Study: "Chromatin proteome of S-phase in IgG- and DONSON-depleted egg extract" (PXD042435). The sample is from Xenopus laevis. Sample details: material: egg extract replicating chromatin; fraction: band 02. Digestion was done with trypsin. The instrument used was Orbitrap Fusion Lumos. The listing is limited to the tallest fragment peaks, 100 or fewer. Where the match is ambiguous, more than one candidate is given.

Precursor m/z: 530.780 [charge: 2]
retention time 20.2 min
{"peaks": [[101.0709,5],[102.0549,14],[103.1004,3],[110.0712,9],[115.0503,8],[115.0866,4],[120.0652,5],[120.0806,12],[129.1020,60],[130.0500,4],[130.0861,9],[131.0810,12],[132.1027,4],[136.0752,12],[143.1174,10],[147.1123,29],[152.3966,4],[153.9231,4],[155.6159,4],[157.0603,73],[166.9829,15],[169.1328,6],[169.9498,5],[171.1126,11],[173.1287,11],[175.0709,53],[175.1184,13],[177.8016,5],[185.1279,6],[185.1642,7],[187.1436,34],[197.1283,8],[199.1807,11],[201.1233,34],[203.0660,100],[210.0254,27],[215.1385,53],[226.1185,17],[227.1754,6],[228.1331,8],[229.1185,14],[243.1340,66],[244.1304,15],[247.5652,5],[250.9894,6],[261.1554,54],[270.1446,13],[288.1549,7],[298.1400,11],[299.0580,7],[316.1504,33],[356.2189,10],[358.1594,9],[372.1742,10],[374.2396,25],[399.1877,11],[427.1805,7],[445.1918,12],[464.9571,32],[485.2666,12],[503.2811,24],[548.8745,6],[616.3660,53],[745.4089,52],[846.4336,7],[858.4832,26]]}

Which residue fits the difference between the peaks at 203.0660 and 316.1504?
A gap of 113.0844 fits leucine or isoleucine (L/I), residue mass 113.0841.

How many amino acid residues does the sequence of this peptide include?
A total of 9 residues.

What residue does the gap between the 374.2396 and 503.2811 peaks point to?
Taking the difference yields 129.0415, in agreement with glutamate (E), residue mass 129.0426.

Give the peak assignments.
| m/z | ion |
|---|---|
| 147.1123 | y1 |
| 261.1554 | y2 |
| 374.2396 | y3 |
| 503.2811 | y4 |
| 616.3660 | y5 |
| 745.4089 | y6 |
| 203.0660 | b2 |
| 316.1504 | b3 |
| 445.1918 | b4 |
| 129.1020 | y1-H2O |
| 130.0861 | y1-NH3 |
| 244.1304 | y2-NH3 |
| 485.2666 | y4-H2O |
| 298.1400 | b3-H2O |
| 427.1805 | b4-H2O |
| 175.0709 | a2 |
| 288.1549 | a3 |
| 201.1233 | internal DL-CO |
| 215.1385 | internal LE-CO |
| 228.1331 | internal LN |
| 229.1185 | internal DL |
| 243.1340 | internal LE |
| 356.2189 | internal LEL |
| 358.1594 | internal DLE |
| 372.1742 | internal ELE |
| 102.0549 | immonium E |

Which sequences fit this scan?
SDLELELNK
Probability correct: 99%

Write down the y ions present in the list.
y1, y2, y3, y4, y5 and y6.

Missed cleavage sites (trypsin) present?
No, none.

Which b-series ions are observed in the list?
b2, b3 and b4.

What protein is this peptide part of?
Plectin isoform X1 (plec.S, A0A8J1L4U2), residues 2780 to 2788 (other genes whose proteins hold it: 3).